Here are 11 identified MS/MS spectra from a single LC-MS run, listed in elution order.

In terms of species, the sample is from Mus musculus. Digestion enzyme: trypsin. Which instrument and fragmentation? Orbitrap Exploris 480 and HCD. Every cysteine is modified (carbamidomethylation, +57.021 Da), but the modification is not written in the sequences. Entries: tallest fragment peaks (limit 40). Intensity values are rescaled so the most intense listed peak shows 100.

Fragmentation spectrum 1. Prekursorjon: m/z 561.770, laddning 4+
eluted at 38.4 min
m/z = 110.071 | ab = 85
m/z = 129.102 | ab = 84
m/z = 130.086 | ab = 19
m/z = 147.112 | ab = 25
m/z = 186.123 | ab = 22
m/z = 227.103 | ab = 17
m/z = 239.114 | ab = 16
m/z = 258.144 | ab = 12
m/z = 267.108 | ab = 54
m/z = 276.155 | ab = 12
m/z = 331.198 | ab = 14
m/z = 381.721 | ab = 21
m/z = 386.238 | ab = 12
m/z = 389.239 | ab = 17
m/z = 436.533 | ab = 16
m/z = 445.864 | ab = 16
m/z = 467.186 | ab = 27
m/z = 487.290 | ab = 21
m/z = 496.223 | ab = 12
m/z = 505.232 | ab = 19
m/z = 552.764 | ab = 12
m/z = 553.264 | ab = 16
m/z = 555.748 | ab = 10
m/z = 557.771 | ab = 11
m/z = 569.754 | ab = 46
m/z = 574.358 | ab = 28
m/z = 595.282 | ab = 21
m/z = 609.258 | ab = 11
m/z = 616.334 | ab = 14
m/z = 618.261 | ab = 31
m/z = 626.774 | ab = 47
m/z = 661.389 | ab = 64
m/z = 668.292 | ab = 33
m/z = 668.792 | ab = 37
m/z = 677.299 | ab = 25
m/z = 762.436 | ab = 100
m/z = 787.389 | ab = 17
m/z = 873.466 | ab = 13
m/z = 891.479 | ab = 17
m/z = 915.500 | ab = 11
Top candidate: HEAEKPETSENTETSGKIEK, very strong, 99%
Modified residues: none
Calculated mass: 2243.0553 Da
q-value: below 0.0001
Protein match: LIM domain and actin-binding protein 1 (Lima1, Q9ERG0)
Neutral mass: 2243.051 Da
Stretches of unproven order: H1-E2, A3-E4, P6-S9, G16-K17
Peak annotations: 110.071 immonium H | 129.102 y1-H2O | 130.086 y1-NH3 | 147.112 y1 | 186.123 int(GK) | 227.103 int(PE) | 239.114 a2 | 258.144 y2-H2O | 267.108 b2 | 276.155 y2 | 331.198 y6(2+) | 381.721 y7(2+) | 386.238 int(SGKI) | 389.239 y3 | 467.186 b4 | 496.223 b9-H2O(2+) | 505.232 b9(2+) | 569.754 b10(2+) | 574.358 y5 | 595.282 b5 | 618.261 b11-NH3(2+) | 626.774 b11(2+) | 661.389 y6 | 668.292 b12-H2O(2+) | 668.792 b12-NH3(2+) | 677.299 b12(2+) | 762.436 y7 | 873.466 y8-H2O | 891.479 y8

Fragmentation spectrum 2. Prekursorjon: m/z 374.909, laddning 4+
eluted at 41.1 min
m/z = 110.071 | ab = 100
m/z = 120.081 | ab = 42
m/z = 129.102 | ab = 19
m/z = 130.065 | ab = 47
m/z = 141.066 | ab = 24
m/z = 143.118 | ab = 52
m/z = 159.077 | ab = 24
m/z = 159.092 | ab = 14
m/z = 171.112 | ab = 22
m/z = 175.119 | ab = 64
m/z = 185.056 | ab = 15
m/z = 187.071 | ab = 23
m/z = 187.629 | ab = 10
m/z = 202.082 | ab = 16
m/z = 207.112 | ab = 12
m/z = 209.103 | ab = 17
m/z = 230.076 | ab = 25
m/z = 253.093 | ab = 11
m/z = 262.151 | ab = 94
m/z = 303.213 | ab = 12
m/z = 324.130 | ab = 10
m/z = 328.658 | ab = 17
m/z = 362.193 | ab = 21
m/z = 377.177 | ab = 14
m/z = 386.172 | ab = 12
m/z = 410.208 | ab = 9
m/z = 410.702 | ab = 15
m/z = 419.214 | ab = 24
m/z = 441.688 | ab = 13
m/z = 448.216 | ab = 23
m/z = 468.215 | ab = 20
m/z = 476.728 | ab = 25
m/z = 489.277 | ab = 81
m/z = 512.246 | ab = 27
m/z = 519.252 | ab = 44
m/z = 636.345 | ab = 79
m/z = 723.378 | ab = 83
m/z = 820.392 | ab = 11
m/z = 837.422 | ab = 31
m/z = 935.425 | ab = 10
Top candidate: DAHWSEDHAADSR, very strong, 99%
Modified residues: none
Calculated mass: 1495.6076 Da
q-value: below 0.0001
Protein match: ADP-ribose pyrophosphatase, mitochondrial (Nudt9, Q8BVU5)
Neutral mass: 1495.607 Da
Stretches of unproven order: D1-A2, W4-E6
Peak annotations: 110.071 immonium H | 159.077 a2 | 159.092 immonium W | 175.119 y1 | 187.071 b2 | 262.151 y2 | 324.130 b3 | 328.658 y6(2+) | 377.177 y3 | 386.172 y7(2+) | 441.688 y8-H2O(2+) | 448.216 y4 | 519.252 y5

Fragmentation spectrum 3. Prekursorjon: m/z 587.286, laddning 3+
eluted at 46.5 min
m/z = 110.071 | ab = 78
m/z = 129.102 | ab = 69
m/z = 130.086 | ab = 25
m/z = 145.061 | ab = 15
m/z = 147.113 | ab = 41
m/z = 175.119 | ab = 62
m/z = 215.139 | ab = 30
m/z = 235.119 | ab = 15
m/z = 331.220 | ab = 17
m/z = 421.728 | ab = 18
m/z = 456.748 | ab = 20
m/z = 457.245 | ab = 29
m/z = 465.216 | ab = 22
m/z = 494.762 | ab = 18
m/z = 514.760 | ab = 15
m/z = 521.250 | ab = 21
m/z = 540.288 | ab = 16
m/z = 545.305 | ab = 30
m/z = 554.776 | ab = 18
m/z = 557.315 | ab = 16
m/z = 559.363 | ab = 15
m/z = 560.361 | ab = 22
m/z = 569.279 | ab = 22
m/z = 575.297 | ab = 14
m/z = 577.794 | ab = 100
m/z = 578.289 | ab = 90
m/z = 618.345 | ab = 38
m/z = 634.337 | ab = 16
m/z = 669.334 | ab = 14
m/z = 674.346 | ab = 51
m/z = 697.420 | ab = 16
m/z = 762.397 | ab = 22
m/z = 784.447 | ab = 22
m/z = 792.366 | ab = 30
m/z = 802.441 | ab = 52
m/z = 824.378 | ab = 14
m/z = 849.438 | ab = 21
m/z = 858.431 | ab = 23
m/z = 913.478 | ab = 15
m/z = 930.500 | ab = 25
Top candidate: HPASLSSSGSSGSPSSSIK, strong, 90%
Modified residues: none
Calculated mass: 1758.8384 Da
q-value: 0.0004
Protein match: Protein TANC1 (Tanc1, Q0VGY8)
Neutral mass: 1758.836 Da
Stretches of unproven order: H1-P2, A3-S10, G12-S13, P14-I18
Peak annotations: 110.071 immonium H | 129.102 y1-H2O | 130.086 y1-NH3 | 147.113 y1 | 235.119 b2 | 575.297 b6-H2O | 618.345 y6 | 762.397 y8 | 849.438 y9

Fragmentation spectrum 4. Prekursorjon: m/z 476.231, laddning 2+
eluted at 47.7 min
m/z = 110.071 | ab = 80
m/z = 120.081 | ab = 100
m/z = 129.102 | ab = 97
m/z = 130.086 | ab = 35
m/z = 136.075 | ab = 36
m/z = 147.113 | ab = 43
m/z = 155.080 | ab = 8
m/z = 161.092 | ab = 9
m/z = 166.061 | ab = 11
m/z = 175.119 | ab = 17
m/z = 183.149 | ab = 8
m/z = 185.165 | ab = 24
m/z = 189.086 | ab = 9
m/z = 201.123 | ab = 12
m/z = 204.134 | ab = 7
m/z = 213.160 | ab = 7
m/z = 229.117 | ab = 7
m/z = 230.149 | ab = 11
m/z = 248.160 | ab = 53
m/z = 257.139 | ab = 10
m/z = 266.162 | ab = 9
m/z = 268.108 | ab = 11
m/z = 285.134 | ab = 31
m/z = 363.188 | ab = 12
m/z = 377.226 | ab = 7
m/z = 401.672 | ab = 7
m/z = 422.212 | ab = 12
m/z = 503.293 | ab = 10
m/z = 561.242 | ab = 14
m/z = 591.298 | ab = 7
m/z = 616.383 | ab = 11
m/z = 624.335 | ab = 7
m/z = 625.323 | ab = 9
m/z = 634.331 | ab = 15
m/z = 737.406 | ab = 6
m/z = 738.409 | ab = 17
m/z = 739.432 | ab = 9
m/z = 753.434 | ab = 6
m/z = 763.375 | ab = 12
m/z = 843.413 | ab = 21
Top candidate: TSEGTPGFR, strong, 90%
Modified residues: none
Calculated mass: 950.4458 Da
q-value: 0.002
Protein match: Leucine-rich repeat serine/threonine-protein kinase 2 (Lrrk2, Q5S006)
Neutral mass: 950.447 Da
Stretches of unproven order: T1-S2, G4-F8
Peak annotations: 120.081 immonium F | 161.092 a2 | 175.119 y1 | 189.086 b2 | 634.331 y6 | 763.375 y7

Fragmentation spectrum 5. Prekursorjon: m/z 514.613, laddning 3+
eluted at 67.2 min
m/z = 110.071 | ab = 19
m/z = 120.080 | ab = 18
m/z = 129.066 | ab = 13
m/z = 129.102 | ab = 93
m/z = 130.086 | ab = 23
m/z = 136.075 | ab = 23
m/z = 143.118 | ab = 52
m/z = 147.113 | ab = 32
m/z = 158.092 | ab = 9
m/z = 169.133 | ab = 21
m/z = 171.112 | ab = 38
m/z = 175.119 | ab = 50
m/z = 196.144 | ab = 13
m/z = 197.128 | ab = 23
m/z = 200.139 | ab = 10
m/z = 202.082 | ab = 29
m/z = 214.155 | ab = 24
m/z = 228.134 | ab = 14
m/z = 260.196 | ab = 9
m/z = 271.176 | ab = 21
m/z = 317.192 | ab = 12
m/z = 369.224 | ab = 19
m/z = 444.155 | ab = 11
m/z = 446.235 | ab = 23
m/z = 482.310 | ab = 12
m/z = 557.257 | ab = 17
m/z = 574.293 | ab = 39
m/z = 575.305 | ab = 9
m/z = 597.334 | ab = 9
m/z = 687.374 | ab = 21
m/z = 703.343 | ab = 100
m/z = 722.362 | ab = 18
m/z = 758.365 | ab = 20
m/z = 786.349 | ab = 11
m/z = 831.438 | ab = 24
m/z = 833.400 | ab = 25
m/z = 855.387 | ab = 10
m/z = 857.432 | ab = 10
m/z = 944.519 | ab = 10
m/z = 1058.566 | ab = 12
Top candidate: VKELEQQLQEAAR, strong, 90%
Modified residues: none
Calculated mass: 1540.8209 Da
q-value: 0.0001
Protein match: Pleckstrin homology-like domain family B member 1 (Phldb1, Q6PDH0)
Neutral mass: 1540.817 Da
Stretches of unproven order: V1-Q7
Peak annotations: 158.092 y1-NH3 | 175.119 y1 | 317.192 y3 | 446.235 y4 | 574.293 y5 | 687.374 y6

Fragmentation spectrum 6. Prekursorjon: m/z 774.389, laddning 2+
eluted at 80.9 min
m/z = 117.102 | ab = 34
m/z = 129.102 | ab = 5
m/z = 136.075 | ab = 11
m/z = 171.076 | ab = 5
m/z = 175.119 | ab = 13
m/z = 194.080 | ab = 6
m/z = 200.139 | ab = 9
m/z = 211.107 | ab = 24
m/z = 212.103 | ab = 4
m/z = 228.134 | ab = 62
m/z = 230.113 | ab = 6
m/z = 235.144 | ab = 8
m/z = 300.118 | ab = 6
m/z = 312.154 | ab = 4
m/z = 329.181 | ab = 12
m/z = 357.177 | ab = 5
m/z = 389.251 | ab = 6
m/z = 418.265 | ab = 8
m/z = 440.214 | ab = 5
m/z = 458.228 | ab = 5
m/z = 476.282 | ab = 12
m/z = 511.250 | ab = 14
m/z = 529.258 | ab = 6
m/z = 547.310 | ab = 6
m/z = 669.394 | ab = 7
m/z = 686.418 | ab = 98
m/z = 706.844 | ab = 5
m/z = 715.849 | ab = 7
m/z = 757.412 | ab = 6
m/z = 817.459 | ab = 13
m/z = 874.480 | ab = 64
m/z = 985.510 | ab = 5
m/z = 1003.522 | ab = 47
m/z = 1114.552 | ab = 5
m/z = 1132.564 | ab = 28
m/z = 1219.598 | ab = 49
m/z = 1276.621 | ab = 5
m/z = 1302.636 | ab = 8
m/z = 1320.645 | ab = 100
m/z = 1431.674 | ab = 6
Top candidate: VQTSEEGMPLSTIR, very strong, 99%
Modified residues: none
Calculated mass: 1546.7661 Da
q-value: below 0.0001
Protein match: Cyclin-dependent kinase 6 (Cdk6, Q64261)
Neutral mass: 1546.763 Da
Stretches of unproven order: V1-Q2, P9-L10, T12-I13
Peak annotations: 175.119 y1 | 200.139 a2 | 211.107 b2-NH3 | 212.103 int(QT-H2O) | 228.134 b2 | 230.113 int(QT) | 312.154 b3-NH3 | 329.181 b3 | 389.251 y3 | 476.282 y4 | 669.394 y6-NH3 | 686.418 y6 | 715.849 y13-H2O(2+) | 817.459 y7 | 874.480 y8 | 985.510 y9-H2O | 1003.522 y9 | 1114.552 y10-H2O | 1132.564 y10 | 1219.598 y11 | 1302.636 y12-H2O | 1320.645 y12 | 1431.674 y13-NH3

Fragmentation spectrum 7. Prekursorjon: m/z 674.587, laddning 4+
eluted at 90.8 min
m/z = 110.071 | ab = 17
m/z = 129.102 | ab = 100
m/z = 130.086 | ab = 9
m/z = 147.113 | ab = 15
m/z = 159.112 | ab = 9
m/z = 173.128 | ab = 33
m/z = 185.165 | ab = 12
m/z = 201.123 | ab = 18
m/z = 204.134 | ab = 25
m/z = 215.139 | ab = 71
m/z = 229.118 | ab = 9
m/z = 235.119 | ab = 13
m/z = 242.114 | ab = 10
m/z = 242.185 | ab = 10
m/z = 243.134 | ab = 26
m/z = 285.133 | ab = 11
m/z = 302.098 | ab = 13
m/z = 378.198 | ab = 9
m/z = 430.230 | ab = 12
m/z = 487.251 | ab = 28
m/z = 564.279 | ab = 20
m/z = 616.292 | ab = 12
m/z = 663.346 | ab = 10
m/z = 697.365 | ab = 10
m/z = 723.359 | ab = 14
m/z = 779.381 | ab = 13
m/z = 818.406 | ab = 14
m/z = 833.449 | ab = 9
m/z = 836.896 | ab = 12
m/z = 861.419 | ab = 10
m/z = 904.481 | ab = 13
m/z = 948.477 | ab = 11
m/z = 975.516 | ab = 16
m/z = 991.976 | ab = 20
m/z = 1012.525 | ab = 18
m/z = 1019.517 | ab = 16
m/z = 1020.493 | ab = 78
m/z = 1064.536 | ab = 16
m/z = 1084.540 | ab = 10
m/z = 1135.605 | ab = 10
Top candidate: LEGDLKGPNVDMSRPDIEIEGPEGK, very strong, 99%
Modified residues: none
Calculated mass: 2694.3171 Da
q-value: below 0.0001
Protein match: AHNAK nucleoprotein (Ahnak, E9Q616)
Neutral mass: 2694.319 Da
Stretches of unproven order: G3-L5, P8-V10, M12-I19, P22-E23
Peak annotations: 129.102 y1-H2O | 130.086 y1-NH3 | 147.113 y1 | 204.134 y2 | 215.139 a2 | 229.118 int(DL) | 242.185 int(LK) | 243.134 b2 | 302.098 int(EGD) | 430.230 y4 | 487.251 y5 | 616.292 y6 | 723.359 y20(3+) | 779.381 y14(2+) | 818.406 y23(3+) | 836.896 y15(2+) | 861.419 y24(3+) | 991.976 y18(2+) | 1020.493 y19(2+) | 1084.540 y20(2+)
Likely interfering peptide: SIQADGLVWGSSK (2+), giving 201.123 b2 | 378.198 y4 | 564.279 y5 | 663.346 y6 | 833.449 y8 | 948.477 y9 | 1019.517 y10

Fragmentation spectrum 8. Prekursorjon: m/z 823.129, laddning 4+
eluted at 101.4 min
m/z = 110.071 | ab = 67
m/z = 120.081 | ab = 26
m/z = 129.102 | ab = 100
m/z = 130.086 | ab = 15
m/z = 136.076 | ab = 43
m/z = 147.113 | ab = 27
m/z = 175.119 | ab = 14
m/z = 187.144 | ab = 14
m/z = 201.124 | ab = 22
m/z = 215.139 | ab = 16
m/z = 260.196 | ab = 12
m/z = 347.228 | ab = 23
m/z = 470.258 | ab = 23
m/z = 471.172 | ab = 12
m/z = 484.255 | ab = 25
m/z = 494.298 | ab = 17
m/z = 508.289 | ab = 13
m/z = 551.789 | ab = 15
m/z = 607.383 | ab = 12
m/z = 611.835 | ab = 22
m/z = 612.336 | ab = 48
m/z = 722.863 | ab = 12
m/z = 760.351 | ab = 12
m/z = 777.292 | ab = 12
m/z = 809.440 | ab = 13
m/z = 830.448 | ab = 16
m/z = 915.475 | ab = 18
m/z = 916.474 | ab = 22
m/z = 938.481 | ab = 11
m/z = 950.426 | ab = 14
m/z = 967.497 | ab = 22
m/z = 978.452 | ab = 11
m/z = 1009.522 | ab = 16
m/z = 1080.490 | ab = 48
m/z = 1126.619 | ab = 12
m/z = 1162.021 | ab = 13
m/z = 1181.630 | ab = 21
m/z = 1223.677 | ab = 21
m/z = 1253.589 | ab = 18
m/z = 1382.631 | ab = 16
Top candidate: KTLVLDCHYPEDEIGHEDEAESDIFSIK, strong, 90%
Modified residues: only the fixed ones
Calculated mass: 3288.5133 Da
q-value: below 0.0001
Protein match: Complement component 1 Q subcomponent-binding protein, mitochondrial (C1qbp, O35658)
Neutral mass: 3288.487 Da
Stretches of unproven order: K1-C7, P10-G15, D18-E19, S22-D23
Peak annotations: 110.071 immonium H | 120.081 immonium F | 129.102 y1-H2O | 130.086 y1-NH3 | 136.076 immonium Y | 147.113 y1 | 187.144 int(TL-CO) | 201.124 int(SI) | 215.139 int(TL) | 260.196 y2 | 347.228 y3 | 471.172 int(PEDE) | 484.255 b8(2+) | 494.298 y4 | 607.383 y5 | 760.351 y13(2+) | 809.440 y7 | 830.448 b7 | 938.481 y8 | 967.497 b8 | 1009.522 y9 | 1080.490 y19(2+) | 1162.021 y20(2+) | 1253.589 y11 | 1382.631 y12

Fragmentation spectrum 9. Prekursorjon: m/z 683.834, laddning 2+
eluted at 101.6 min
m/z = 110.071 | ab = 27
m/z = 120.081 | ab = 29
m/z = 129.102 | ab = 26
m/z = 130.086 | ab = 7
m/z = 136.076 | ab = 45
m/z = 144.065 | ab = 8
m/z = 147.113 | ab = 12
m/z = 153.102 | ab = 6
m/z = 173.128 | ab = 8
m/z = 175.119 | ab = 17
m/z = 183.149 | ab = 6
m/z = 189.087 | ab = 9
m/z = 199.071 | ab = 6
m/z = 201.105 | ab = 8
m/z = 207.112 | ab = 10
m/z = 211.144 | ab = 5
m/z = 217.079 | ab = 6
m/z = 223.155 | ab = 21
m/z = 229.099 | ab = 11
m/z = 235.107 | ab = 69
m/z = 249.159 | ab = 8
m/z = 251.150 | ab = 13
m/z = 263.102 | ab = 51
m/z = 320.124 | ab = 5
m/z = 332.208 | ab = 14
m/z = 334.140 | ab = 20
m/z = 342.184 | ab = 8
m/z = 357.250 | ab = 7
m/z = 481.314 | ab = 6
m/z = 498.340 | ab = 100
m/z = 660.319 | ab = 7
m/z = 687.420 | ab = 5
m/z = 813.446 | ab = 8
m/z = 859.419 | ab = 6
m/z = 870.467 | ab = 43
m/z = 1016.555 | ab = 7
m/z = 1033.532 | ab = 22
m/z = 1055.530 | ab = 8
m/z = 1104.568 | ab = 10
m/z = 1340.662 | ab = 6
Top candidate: DFAYGEADPLIR, very strong, 99%
Modified residues: none
Calculated mass: 1365.6565 Da
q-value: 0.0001
Protein match: Tubulin--tyrosine ligase-like protein 12 (Ttll12, Q3UDE2)
Neutral mass: 1365.653 Da
Stretches of unproven order: D1-F2, E6-D8, P9-I11
Peak annotations: 120.081 immonium F | 136.076 immonium Y | 175.119 y1 | 183.149 int(PL-CO) | 211.144 int(PL) | 235.107 a2 | 263.102 b2 | 334.140 b3 | 481.314 y4-NH3 | 498.340 y4 | 813.446 y7 | 870.467 y8 | 1033.532 y9 | 1104.568 y10

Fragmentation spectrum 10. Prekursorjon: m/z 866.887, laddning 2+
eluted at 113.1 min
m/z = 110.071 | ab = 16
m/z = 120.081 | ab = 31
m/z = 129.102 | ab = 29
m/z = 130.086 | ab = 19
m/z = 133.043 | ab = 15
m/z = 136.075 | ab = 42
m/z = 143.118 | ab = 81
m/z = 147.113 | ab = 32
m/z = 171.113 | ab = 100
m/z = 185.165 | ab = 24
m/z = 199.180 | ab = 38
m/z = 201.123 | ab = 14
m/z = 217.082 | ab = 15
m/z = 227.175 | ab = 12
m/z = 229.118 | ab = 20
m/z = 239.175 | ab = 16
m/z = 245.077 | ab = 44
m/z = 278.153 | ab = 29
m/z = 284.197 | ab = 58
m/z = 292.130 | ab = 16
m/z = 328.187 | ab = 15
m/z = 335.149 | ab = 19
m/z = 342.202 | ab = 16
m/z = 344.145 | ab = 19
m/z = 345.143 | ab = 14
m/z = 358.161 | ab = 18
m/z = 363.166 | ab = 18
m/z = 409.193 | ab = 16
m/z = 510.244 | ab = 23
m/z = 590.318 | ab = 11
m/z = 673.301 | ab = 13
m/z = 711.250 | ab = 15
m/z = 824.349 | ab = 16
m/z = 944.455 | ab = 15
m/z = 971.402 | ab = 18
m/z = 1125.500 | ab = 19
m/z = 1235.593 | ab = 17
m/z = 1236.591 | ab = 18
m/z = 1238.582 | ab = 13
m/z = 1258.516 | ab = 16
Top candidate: IVDFGTEFLTCDCR, strong, 90%
Modified residues: only the fixed ones
Calculated mass: 1731.7596 Da
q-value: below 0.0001
Protein match: Adhesion G protein-coupled receptor A2 (Adgra2, Q91ZV8)
Neutral mass: 1731.759 Da
Stretches of unproven order: I1-D3, G5-E7, T10-D12, C13-R14
Peak annotations: 120.081 immonium F | 133.043 immonium C(cam) | 185.165 a2 | 328.187 b3 | 335.149 y2 | 711.250 y5 | 824.349 y6 | 971.402 y7 | 1258.516 y10
Likely interfering peptide: AVLIDEVCTMNDGPHSALYTMMK (3+), giving 147.113 y1 | 171.113 b2 | 278.153 y2 | 284.197 b3 | 409.193 y3 | 510.244 y4 | 673.301 y5 | 944.455 y8 | 1235.593 y11

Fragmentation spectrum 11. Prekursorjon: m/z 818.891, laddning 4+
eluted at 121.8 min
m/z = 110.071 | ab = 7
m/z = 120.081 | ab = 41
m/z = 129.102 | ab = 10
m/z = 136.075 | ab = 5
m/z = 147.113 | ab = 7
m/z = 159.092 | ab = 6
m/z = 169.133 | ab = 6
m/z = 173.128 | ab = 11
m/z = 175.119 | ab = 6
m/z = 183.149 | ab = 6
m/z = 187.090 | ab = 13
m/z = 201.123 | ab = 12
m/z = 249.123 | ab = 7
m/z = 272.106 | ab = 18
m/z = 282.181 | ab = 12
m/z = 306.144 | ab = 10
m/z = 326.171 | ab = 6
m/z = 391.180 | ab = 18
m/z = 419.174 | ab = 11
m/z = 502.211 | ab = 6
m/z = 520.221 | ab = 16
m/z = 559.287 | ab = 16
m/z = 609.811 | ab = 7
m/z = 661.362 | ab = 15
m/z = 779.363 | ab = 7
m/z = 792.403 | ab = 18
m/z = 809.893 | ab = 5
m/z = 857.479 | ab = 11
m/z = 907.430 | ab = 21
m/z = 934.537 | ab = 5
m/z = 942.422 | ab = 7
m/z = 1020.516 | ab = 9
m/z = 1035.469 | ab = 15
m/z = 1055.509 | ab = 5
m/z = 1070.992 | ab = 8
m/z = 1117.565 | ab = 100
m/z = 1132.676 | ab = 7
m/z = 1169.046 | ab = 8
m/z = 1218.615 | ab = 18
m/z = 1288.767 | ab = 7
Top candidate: LSVFSTVDSPVAPSDKGMDHFLYGLSDEMK, strong, 90%
Modified residues: none
Calculated mass: 3271.5417 Da
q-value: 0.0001
Protein match: Presequence protease, mitochondrial (Pitrm1, Q8K411)
Neutral mass: 3271.535 Da
Stretches of unproven order: L1-S2, V3-S9, P10-V11, P13-F21, G24-M29
Peak annotations: 110.071 immonium H | 120.081 immonium F | 129.102 y1-H2O | 136.075 immonium Y | 147.113 y1 | 173.128 a2 | 201.123 b2 | 282.181 b3-H2O | 779.363 y7 | 942.422 y8 | 1035.469 y18(2+) | 1055.509 y9 | 1070.992 y19(2+) | 1169.046 y21(2+)